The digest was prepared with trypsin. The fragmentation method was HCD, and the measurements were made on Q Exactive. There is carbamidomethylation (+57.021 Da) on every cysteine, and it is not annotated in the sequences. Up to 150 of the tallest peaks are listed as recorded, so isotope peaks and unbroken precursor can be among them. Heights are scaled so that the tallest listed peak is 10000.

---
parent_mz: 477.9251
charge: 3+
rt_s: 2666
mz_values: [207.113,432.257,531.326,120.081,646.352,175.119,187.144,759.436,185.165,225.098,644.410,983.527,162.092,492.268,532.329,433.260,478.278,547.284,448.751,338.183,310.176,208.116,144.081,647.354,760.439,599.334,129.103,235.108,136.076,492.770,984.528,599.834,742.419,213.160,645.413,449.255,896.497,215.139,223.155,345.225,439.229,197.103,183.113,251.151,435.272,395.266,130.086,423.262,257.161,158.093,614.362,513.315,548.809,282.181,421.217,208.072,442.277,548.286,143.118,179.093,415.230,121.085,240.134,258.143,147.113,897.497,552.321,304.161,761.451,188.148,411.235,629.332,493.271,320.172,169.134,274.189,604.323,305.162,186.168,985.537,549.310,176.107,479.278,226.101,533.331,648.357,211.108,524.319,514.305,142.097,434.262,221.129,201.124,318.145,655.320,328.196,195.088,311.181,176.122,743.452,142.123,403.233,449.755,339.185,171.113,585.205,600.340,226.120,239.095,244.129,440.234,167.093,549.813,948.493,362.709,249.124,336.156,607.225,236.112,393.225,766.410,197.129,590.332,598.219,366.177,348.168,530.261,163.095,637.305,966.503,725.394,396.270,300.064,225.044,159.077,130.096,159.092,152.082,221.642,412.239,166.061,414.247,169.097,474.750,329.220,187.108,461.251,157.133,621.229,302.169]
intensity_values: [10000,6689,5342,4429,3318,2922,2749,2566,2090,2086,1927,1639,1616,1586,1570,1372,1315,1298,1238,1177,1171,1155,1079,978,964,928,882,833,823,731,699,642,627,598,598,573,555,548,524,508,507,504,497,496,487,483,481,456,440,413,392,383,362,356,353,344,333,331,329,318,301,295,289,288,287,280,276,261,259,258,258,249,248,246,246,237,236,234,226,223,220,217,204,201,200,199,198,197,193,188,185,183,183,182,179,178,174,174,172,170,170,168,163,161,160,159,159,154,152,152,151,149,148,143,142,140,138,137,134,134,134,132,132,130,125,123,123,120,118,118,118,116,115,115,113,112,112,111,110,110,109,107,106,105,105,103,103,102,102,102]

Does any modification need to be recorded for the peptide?
None.

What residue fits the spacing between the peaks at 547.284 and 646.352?
The step is 99.068; valine (V) has residue mass 99.068 and matches it.

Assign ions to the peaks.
[(175.119, "y1+"), (304.161, "y2+"), (432.257, "y3+"), (547.284, "y4+"), (646.352, "y5+"), (759.436, "y6+"), (896.497, "y7+"), (448.751, "y7++"), (983.527, "y8+"), (492.268, "y8++"), (548.809, "y9++"), (599.334, "y10++"), (235.108, "b2+"), (336.156, "b3+"), (629.332, "b11++"), (158.093, "y1-NH3+"), (414.247, "y3-H2O+"), (415.230, "y3-NH3+"), (530.261, "y4-NH3+"), (966.503, "y8-NH3+"), (590.332, "y10-H2O++"), (318.145, "b3-H2O+"), (655.320, "b6-H2O+"), (207.113, "a2+"), (183.113, "int IS-H2O"), (185.165, "int IV-CO"), (187.144, "int TI-CO"), (197.103, "int SH-CO"), (197.129, "int TI-H2O"), (201.124, "int IS"), (213.160, "int IV"), (215.139, "int TI"), (221.129, "int FT-CO"), (223.155, "int HI-CO"), (225.098, "int SH"), (240.134, "int KE-H2O"), (244.129, "int DK"), (249.124, "int FT"), (251.151, "int HI"), (258.143, "int KE"), (302.169, "int TIS"), (320.172, "int ISH-H2O"), (338.183, "int ISH"), (439.229, "int TISH"), (120.081, "immonium F"), (121.085, "immonium F iso1"), (176.122, "y1+ iso1"), (186.168, "int IV-CO iso1"), (188.148, "int TI-CO iso1"), (208.116, "a2+ iso1"), (226.101, "int SH iso1"), (236.112, "b2+ iso1"), (339.185, "int ISH iso1"), (433.260, "y3+ iso1"), (434.262, "y3+ iso2"), (440.234, "int TISH iso1"), (449.255, "y7++ iso1"), (449.755, "y7++ iso2"), (492.770, "y8++ iso1"), (493.271, "y8++ iso2"), (548.286, "y4+ iso1"), (549.310, "y9++ iso1"), (549.813, "y9++ iso2"), (599.834, "y10++ iso1"), (600.340, "y10++ iso2"), (647.354, "y5+ iso1"), (648.357, "y5+ iso2"), (760.439, "y6+ iso1"), (897.497, "y7+ iso1"), (984.528, "y8+ iso1"), (985.537, "y8+ iso2")]

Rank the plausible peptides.
SFTISHIVDKER
Reliability: 99%
Close rivals: none in contention

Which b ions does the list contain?
b2, b3 and b11.

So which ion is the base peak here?
m/z: 207.113 | Ion: a2+ | Description: the first 2 residues (SF), charge 1+, minus CO